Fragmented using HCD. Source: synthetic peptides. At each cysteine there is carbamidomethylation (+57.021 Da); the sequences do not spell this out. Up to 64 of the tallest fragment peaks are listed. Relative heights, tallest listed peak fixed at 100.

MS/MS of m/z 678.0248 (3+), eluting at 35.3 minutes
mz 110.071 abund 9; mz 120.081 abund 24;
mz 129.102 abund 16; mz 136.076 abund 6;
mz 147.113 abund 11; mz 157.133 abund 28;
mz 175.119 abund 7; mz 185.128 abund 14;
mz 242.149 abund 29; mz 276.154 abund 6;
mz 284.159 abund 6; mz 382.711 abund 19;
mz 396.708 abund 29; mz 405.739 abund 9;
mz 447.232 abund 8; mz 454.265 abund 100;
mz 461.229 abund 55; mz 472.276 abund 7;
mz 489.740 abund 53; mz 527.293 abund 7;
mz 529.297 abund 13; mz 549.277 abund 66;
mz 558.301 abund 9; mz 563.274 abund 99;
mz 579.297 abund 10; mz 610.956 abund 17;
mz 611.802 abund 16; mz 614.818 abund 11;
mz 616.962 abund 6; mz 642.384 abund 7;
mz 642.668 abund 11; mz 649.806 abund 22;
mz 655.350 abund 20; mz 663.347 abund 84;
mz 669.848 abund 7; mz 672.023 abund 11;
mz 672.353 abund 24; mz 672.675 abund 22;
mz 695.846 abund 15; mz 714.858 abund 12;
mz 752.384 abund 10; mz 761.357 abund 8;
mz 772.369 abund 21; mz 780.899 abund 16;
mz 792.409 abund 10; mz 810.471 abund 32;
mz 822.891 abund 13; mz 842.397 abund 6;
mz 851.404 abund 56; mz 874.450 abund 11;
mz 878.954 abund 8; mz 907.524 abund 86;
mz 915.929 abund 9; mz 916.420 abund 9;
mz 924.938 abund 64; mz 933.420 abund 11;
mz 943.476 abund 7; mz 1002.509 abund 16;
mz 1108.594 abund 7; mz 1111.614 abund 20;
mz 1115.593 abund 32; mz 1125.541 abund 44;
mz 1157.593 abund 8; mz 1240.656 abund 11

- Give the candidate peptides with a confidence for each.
  RELQQHEGFPPALGPVEK
Reliability: confident, 99%

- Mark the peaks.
  110.071: immonium H, 120.081: immonium F, 129.102: y1-H2O, 147.113: y1, 157.133: int(AL-CO), 185.128: int(AL), 242.149: int(LQ), 276.154: y2, 396.708: b6 2+, 405.739: y8 2+, 454.265: y9 2+, 461.229: b7 2+, 472.276: y4, 489.740: b8 2+, 527.293: b4, 529.297: y5, 563.274: b9 2+, 611.802: b10 2+, 642.384: y6, 655.350: b5, 672.023: precursor-H2O 3+, 672.353: precursor-NH3 3+, 695.846: b12 2+, 752.384: b13 2+, 780.899: b14 2+, 792.409: b6, 810.471: y8, 878.954: b16 2+, 907.524: y9, 943.476: b17 2+, 1111.614: y11, 1125.541: b9, 1240.656: y12

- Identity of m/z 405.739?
  The ion observed at m/z 405.739 is y8 2+. It represents the last 8 residues (PALGPVEK), charge 2+.

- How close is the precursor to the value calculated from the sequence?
  The error is -0.6 ppm relative to the theoretical m/z of 678.0252.

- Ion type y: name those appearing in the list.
  y1, y2, y4, y5, y6, y8, y9, y11 and y12.

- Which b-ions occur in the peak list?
  b4, b5, b6, b7, b8, b9, b10, b12, b13, b14, b16 and b17.